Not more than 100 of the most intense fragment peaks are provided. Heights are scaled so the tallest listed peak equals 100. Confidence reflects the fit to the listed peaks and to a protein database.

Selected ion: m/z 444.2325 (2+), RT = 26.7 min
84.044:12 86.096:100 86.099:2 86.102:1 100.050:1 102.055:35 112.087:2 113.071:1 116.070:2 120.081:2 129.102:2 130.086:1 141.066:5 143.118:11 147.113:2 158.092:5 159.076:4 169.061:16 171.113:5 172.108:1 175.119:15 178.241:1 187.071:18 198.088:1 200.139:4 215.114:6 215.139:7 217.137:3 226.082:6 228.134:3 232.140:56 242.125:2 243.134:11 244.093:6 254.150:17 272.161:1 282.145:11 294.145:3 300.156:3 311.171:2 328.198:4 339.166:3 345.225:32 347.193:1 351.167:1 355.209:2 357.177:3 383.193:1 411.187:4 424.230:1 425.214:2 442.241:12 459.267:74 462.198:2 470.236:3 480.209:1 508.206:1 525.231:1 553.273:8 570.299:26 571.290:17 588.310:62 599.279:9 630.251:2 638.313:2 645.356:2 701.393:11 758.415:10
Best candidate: EGLENLGR, 99%
Modifications: none; Monoisotopic mass: 886.4508 Da; Explained intensity: 85%; Cleavages seen: 7 of 7; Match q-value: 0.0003; Measured neutral mass: 886.450 Da
Annotation: {"84.044": "Imm-E-H2O", "86.096": "Imm-L/I", "102.055": "a1", "112.087": "Imm-R-NH3", "143.118": "GL-CO internal", "158.092": "y1-NH3", "159.076": "a2", "169.061": "b2-H2O", "171.113": "GL internal", "175.119": "y1", "187.071": "b2", "200.139": "NL-CO internal", "215.114": "y2-NH3", "215.139": "LE-CO internal", "226.082": "EN-H2O internal", "228.134": "NL internal", "232.140": "y2", "243.134": "LE internal", "244.093": "EN internal", "272.161": "a3", "282.145": "b3-H2O", "300.156": "b3", "328.198": "y3-NH3", "339.166": "LEN-H2O internal", "345.225": "y3", "357.177": "LEN internal", "411.187": "b4-H2O", "442.241": "y4-NH3", "459.267": "y4", "525.231": "b5-H2O", "570.299": "y5-H2O", "588.310": "y5", "638.313": "b6-H2O", "701.393": "y6", "758.415": "y7"}

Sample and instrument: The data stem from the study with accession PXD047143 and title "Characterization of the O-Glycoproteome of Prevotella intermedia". Sample source (organism): Prevotella intermedia ATCC 25611 = DSM 20706. Recorded for this sample: strain: ATCC 25611. The proteins had been digested by trypsin. Mass spectrometer Orbitrap Fusion Lumos, fragmentation HCD.